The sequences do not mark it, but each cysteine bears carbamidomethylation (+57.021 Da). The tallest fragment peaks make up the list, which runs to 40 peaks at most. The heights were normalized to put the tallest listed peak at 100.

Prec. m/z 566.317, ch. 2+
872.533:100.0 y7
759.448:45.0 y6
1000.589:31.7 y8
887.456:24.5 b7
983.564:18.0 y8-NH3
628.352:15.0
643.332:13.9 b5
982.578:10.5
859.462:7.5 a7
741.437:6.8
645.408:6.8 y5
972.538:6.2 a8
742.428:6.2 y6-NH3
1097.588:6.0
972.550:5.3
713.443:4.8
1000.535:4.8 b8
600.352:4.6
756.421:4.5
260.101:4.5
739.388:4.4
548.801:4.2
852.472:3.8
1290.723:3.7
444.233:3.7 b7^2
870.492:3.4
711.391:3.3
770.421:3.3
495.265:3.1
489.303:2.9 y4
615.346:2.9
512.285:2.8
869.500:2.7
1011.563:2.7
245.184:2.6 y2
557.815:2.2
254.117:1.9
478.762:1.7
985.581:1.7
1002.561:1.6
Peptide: MQLNRPFLI - high, 99%
PTMs: none; Formula: C52H86N14O12S; Explained intensity: 71%; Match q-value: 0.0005; Protein match: Alpha-1-antitrypsin 1-6 (Serpina1f, Q9DCQ7); Taxon: Mus musculus; Termini: one end was not made by the enzyme; Order taken from the database: P6-F7

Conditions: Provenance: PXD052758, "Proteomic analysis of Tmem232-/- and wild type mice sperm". Source organism: Mus musculus. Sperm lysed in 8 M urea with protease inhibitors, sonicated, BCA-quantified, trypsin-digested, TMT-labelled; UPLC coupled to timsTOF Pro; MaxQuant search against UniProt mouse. Sample details: material: sperm from caudal epididymis; time: 8 weeks old; multiplexed genotypes: Tmem232 knockout and wild type. The digest was prepared with trypsin. Acquired on timsTOF Pro. Where isotope peaks gave a fragment's charge, it was converted to its singly charged m/z.